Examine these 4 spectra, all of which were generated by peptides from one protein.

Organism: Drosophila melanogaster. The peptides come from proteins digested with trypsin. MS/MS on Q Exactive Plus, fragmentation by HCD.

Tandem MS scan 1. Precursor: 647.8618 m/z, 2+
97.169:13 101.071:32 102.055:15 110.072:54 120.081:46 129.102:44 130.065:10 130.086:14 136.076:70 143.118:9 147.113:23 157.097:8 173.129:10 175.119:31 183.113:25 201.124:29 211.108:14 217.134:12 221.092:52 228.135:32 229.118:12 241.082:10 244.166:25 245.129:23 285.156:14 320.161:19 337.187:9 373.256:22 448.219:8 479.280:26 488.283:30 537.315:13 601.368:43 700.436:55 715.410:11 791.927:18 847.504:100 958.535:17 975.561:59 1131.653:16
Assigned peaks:
175.12 → y1 +R
373.26 → y3 +VV
488.28 → y4 +D
601.37 → y5 +L
700.44 → y6 +V
847.50 → y7 +F
975.56 → y8 +Q
1131.65 → y10 +GV
221.09 → b2 +YG
320.16 → b3 +V
448.22 → b4 +Q
958.54 → y8-17
479.28 → y8-18(2+)
129.10 → internal GV-28
157.10 → internal GV
201.12 → internal LD-28
228.14 → internal VQ
229.12 → internal LD
285.16 → internal GVQ
101.07 → imm(Q)
120.08 → imm(F)
136.08 → imm(Y)
Candidate sequences:
  YGVQFVLDVVR (0.99)

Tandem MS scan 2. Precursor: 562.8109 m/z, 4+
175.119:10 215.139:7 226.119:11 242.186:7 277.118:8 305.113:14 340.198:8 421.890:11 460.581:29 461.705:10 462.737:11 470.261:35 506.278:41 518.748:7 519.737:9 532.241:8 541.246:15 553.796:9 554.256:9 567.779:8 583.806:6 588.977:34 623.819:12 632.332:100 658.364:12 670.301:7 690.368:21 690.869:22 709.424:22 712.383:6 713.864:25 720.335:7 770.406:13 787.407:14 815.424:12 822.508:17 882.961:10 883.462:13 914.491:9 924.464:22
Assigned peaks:
175.12 → y1 +R
658.36 → y6
787.41 → y7 +E
924.46 → y8 +H
462.74 → y8(2+)
583.81 → y10(2+) +NK
632.33 → y11(2+) +P
421.89 → y11(3+)
713.86 → y12(2+) +Y
770.41 → y13(2+) +L
882.96 → y15(2+) +PQ
588.98 → y15(3+)
712.38 → y18(3+) +KLE
242.19 → b2 +LK
709.42 → b6
822.51 → b7 +L
623.82 → y11-17(2+)
226.12 → internal PQ
340.20 → internal PNK
883.46 → y15(2+)+i
Candidate sequences:
  LKLEPQLYPNKHENAANLR (0.99)

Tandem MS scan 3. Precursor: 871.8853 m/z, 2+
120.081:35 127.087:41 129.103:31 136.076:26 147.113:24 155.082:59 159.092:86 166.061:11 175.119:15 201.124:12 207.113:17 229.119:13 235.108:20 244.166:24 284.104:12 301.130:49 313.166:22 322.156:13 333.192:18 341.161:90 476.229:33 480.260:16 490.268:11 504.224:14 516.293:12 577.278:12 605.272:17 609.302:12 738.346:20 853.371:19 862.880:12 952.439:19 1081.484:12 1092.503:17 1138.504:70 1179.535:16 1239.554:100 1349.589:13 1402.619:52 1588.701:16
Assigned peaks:
147.11 → y1 +K
333.19 → y2 +W
480.26 → y3 +F
609.30 → y4 +E
738.35 → y5 +E
853.37 → y6 +D
952.44 → y7 +V
1081.48 → y8 +E
1138.50 → y9 +G
1239.55 → y10 +T
1402.62 → y11 +Y
1588.70 → y12 +W
155.08 → b2 +GP
341.16 → b3 +W
504.22 → b4 +Y
605.27 → b5 +T
129.10 → y1-18
127.09 → a2
313.17 → a3
476.23 → a4
577.28 → a5
862.88 → p-18(2+)
201.12 → internal EV-28
229.12 → internal EV
120.08 → imm(F)
136.08 → imm(Y)
159.09 → imm(W)
Candidate sequences:
  GPWYTGEVDEEFWK (0.99)

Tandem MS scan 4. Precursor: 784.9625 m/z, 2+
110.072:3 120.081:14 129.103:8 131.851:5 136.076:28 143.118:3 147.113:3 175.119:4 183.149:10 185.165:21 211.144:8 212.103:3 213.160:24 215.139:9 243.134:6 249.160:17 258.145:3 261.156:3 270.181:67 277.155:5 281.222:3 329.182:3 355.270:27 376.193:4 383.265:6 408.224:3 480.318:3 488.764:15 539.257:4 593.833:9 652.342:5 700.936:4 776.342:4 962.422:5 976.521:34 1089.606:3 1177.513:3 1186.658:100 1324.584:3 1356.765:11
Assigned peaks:
175.12 → y1 +R
376.19 → y4 +GSG
539.26 → y5 +Y
652.34 → y6 +L
976.52 → y9 +PNI
488.76 → y9(2+)
1089.61 → y10 +L
1186.66 → y11 +P
593.83 → y11(2+)
1356.77 → y13 +GL
213.16 → b2 +IV
270.18 → b3 +G
383.27 → b4 +L
480.32 → b5 +P
185.17 → a2
355.27 → a4
183.15 → internal LP-28
211.14 → internal LP
212.10 → internal PN
249.16 → internal LY-28
277.16 → internal LY
136.08 → imm(Y)
Candidate sequences:
  IVGLPLPNILYGSGR (0.99)

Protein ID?
Uncharacterized protein, isoform C (CG1295, M9MRV7).